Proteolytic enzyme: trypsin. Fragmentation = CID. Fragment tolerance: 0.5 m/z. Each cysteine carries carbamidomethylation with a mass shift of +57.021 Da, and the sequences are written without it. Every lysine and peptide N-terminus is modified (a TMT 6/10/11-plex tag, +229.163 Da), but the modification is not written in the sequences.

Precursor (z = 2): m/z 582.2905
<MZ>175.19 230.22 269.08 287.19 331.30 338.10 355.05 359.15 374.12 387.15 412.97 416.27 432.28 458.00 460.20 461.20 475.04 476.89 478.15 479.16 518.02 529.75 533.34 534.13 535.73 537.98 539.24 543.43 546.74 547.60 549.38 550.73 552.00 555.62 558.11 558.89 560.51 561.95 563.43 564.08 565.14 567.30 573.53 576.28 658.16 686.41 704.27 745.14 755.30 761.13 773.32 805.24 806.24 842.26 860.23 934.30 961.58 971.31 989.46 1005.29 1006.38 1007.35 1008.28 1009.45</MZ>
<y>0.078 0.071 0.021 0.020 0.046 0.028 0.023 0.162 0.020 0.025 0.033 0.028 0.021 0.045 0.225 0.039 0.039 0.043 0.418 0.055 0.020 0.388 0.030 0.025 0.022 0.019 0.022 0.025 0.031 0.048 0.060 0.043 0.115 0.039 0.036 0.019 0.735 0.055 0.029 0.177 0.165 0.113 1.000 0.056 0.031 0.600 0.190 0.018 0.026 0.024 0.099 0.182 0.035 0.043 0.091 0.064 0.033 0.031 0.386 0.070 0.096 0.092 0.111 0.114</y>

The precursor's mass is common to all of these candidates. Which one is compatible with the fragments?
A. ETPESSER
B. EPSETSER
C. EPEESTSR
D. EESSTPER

A fits best. b and y ions that find a matching peak: 10 for A, 8 for B, 5 for C and 5 for D.

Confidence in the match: 99%
Ions assigned: 175.19 (y1), 331.30 (a1), 359.15 (b1), 374.12 (y3-NH3), 432.28 (a2), 460.20 (b2), 478.15 (y4), 479.16 (y4 isotope), 539.24 (b3-H2O), 573.53 (p-H2O 2+), 686.41 (b4), 704.27 (y6), 755.30 (b5-H2O), 773.32 (b5), 805.24 (y7), 806.24 (y7 isotope), 842.26 (b6-H2O), 860.23 (b6), 971.31 (b7-H2O), 989.46 (b7)